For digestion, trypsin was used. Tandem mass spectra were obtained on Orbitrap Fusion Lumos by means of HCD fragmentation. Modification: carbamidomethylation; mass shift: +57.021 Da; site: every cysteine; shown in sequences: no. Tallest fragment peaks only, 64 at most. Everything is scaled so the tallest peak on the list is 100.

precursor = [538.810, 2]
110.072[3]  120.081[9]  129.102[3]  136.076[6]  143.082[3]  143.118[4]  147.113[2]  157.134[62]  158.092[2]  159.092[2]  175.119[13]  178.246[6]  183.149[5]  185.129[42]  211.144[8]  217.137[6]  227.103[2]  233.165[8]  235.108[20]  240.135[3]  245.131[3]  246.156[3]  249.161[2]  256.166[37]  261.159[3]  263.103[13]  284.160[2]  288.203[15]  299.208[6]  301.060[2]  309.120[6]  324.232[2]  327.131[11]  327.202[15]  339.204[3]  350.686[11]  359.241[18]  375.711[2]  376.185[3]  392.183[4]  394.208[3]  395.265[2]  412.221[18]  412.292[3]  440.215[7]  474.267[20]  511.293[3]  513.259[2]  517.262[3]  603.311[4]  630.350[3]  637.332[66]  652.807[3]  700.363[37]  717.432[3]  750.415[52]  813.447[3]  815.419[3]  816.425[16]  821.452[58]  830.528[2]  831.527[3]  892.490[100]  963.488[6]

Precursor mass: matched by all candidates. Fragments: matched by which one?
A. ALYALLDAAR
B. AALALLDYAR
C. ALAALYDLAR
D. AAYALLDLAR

Option C.

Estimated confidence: 0.99
Interpreted peaks:
| m/z | ion |
|---|---|
| 892.490 | y8 |
| 637.332 | y5 |
| 157.134 | a2 |
| 821.452 | y7 |
| 750.415 | y6 |
| 185.129 | b2 |
| 256.166 | b3 |
| 700.363 | b7-H2O |
| 474.267 | y4 |
| 359.241 | y3 |
| 327.202 | b4 |
| 175.119 | y1 |
| 299.208 | a4 |
| 136.076 | immonium Y |
| 392.183 | internal LYD |
| 813.447 | b8-H2O |
| 143.082 | internal AA |
| 246.156 | y2 |
| 375.711 | y6 2+ |
| 158.092 | y1-NH3 |